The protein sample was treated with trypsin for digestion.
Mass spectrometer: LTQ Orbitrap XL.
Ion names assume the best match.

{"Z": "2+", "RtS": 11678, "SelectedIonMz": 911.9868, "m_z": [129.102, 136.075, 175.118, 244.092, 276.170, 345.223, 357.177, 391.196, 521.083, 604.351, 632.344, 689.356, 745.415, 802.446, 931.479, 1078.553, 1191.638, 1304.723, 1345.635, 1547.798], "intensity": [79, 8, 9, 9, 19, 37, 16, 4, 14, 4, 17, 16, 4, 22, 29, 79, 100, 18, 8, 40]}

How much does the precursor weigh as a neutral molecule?
1821.959 Da; that is (m/z − 1.00728) times 2.

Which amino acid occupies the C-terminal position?
The residue is arginine (R).

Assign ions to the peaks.
1191.638	y10
1078.553	y9
1547.798	y13
345.223	y3
931.479	y8
802.446	y7
276.170	b2
1304.723	y11
632.344	b5
689.356	y6
357.177	internal-DQI
244.092	internal-DQ
175.118	y1
745.415	b6
391.196	b3

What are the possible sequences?
FKDQILFEITQDGLR
How sure: 99%
Competing matches: none close